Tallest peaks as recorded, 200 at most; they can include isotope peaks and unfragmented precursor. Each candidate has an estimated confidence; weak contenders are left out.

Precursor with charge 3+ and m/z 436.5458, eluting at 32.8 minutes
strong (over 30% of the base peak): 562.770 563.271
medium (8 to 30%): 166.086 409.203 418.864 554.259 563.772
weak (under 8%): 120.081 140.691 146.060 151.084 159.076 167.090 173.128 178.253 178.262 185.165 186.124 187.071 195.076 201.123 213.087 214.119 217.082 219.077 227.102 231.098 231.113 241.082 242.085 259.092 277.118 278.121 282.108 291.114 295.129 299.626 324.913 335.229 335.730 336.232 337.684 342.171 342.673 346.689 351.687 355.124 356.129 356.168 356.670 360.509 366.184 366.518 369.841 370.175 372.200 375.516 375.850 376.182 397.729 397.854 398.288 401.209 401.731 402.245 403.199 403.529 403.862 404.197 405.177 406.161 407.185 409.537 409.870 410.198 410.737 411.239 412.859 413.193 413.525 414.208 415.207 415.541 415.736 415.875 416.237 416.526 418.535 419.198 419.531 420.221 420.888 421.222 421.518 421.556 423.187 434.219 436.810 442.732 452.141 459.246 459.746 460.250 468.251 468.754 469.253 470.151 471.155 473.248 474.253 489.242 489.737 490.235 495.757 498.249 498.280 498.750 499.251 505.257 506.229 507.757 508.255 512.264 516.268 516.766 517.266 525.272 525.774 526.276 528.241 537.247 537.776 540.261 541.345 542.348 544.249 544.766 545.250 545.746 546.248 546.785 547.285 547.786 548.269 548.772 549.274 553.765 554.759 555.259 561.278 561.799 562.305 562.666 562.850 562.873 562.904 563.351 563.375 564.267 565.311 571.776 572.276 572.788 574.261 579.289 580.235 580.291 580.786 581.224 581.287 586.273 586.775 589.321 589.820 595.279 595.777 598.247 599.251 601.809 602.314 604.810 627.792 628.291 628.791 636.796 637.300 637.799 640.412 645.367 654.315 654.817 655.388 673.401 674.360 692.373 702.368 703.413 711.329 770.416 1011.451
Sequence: EENDKLRQEF, firm
Modified residues: none | Molecular formula: C55H86N16O21 | Error: +0.2 ppm | Intensity explained: 42% | Bond coverage: 8 of 9 | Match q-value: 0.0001 | From protein: Spectrin alpha chain, non-erythrocytic 1 (SPTAN1, Q13813) | Location: 2201-2210 | Neutral mass: 1306.616 Da | Order taken from the database: none
Annotation:
  120.081 immonium F
  166.086 y1
  167.090 y1 M+1
  231.098 a2
  241.082 b2-H2O
  242.085 b2-H2O M+1
  259.092 b2
  277.118 y2-H2O
  278.121 y2-H2O M+1
  295.129 y2
  299.626 b5-H2O^2+
  337.684 y5-H2O^2+
  346.689 y5^2+
  355.124 b3-H2O
  356.129 b3-H2O M+1
  356.168 b6-H2O^2+
  356.670 b6-H2O^2+ M+1
  398.288 int(KLR)
  401.731 y6-H2O^2+
  405.177 y3-H2O
  406.161 y3-NH3
  410.737 y6^2+
  411.239 y6^2+ M+1
  414.208 int(RQE)
  423.187 y3
  434.219 b7-H2O^2+
  459.246 y7-H2O^2+
  459.746 y7-H2O^2+ M+1
  460.250 y7-H2O^2+ M+2
  468.251 y7^2+
  468.754 y7^2+ M+1
  469.253 y7^2+ M+2
  470.151 b4-H2O
  471.155 b4-H2O M+1
  498.249 b8-H2O^2+
  498.750 b8-H2O^2+ M+1
  499.251 b8-H2O^2+ M+2
  516.268 y8-H2O^2+
  516.766 y8-H2O^2+ M+1
  517.266 y8-H2O^2+ M+2
  525.272 y8^2+
  525.774 y8^2+ M+1
  526.276 y8^2+ M+2
  561.278 y4-H2O
  562.770 b9-H2O^2+
  571.776 b9^2+
  572.276 b9^2+ M+1
  579.289 y4
  580.291 y4 M+1
  598.247 b5-H2O
  599.251 b5-H2O M+1
  654.315 precursor^2+
  654.817 precursor^2+ M+1
  674.360 y5-H2O
  692.373 y5
  711.329 b6-H2O

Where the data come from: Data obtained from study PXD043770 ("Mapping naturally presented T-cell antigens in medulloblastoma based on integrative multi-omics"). The sample was obtained from Homo sapiens. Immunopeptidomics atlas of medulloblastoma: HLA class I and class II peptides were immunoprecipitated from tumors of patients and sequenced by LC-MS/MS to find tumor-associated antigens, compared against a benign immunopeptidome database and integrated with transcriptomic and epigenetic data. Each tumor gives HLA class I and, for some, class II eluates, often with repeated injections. The analysis was done without digesting the sample with a protease. Acquisition details: instrument Orbitrap Fusion Lumos, fragmentation CID.